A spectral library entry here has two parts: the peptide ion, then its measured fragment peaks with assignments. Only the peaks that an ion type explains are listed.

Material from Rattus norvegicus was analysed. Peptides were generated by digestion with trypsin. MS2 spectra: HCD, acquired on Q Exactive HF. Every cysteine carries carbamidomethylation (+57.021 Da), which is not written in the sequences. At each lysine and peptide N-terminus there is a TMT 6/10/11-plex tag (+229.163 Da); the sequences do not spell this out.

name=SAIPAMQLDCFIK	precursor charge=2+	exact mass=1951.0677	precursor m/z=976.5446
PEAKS
120.08 / 64 (F immonium)
169.10 / 42 (internal PA)
230.17 / 386 (whole tag)
317.20 / 89 (b(1))
360.25 / 61 (a(2))
370.23 / 32 (b(2)-H2O)
376.28 / 441 (y(1))
388.24 / 511 (b(2))
428.20 / 23 (internal PAMQ)
473.33 / 290 (a(3))
489.36 / 118 (y(2))
501.32 / 1000 (b(3))
541.28 / 23 (internal PAMQL)
636.43 / 53 (y(3))
651.40 / 87 (b(5)-H2O)
656.31 / 25 (internal PAMQLD)
669.41 / 93 (b(5))
726.39 / 54 (y(10)++)
782.93 / 24 (y(11)++)
796.46 / 255 (y(4))
800.45 / 63 (b(6))
911.48 / 102 (y(5))
928.52 / 68 (b(7))
967.53 / 79 (p-H2O++)
1024.57 / 68 (y(6))
1041.61 / 33 (b(8))
1152.64 / 49 (y(7))
1156.62 / 111 (b(9))
1283.68 / 47 (y(8))
1354.70 / 35 (y(9))
1434.74 / 32 (y(10)-NH3)
1451.76 / 639 (y(10))
1463.74 / 39 (b(11))
1564.84 / 41 (y(11))
1576.80 / 46 (b(12))
Confidence: confident, 99%

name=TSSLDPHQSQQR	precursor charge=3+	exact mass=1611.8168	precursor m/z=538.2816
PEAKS
110.07 / 334 (H immonium)
112.09 / 27 (R-NH3 immonium)
158.09 / 39 (y(1)-NH3)
175.12 / 182 (y(1))
207.12 / 95 (internal PH-CO)
230.17 / 127 (whole tag)
235.12 / 337 (internal PH)
266.12 / 25 (internal HQ)
286.16 / 15 (y(2)-NH3)
303.18 / 25 (y(2))
303.22 / 15 (a(1))
331.22 / 47 (b(1))
363.18 / 32 (internal PHQ)
392.20 / 384 (y(6)++)
418.25 / 35 (b(2))
431.24 / 29 (y(3))
431.72 / 24 (y(7)-H2O++)
432.21 / 66 (y(7)-NH3++)
440.72 / 369 (y(7)++)
484.27 / 15 (b(7)++)
487.27 / 20 (b(3)-H2O)
505.28 / 92 (b(3))
518.27 / 213 (y(4))
618.37 / 65 (b(4))
628.32 / 45 (y(5)-H2O)
629.30 / 72 (y(5)-NH3)
646.33 / 501 (y(5))
715.39 / 22 (b(5)-H2O)
733.39 / 1000 (b(5))
783.39 / 125 (y(6))
830.46 / 23 (b(6))
880.45 / 38 (y(7))
Confidence: confident, 99%

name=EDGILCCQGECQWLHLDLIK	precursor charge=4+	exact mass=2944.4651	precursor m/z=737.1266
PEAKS
101.07 / 150 (Q immonium)
102.06 / 78 (E immonium)
110.07 / 118 (H immonium)
133.04 / 506 (C(cam) immonium)
159.09 / 76 (W immonium)
230.17 / 249 (whole tag)
251.15 / 54 (internal LH)
274.12 / 44 (internal LC)
289.10 / 171 (internal CQ)
321.07 / 76 (internal CC)
376.28 / 657 (y(1))
449.13 / 43 (internal CCQ)
474.24 / 82 (b(2))
484.31 / 116 (y(6)++)
489.36 / 219 (y(2))
531.26 / 252 (b(3))
602.45 / 155 (y(3))
616.35 / 214 (a(4))
633.89 / 62 (y(8)++)
644.35 / 1000 (b(4))
717.48 / 276 (y(4))
729.44 / 91 (a(5))
757.43 / 804 (b(5))
777.94 / 153 (y(10)++)
830.56 / 231 (y(5))
833.45 / 43 (y(11)-H2O++)
842.46 / 63 (y(11)++)
870.97 / 362 (y(12)++)
889.47 / 67 (a(6))
917.46 / 254 (b(6))
925.99 / 48 (y(13)-H2O++)
926.49 / 149 (y(13)-NH3++)
967.62 / 288 (y(6))
1015.02 / 70 (y(14)++)
1015.51 / 94 (y(14)++ 13C)
1077.50 / 51 (b(7))
1080.71 / 104 (y(7))
1095.03 / 43 (y(15)++)
1266.77 / 44 (y(8))
Confidence: confident, 99%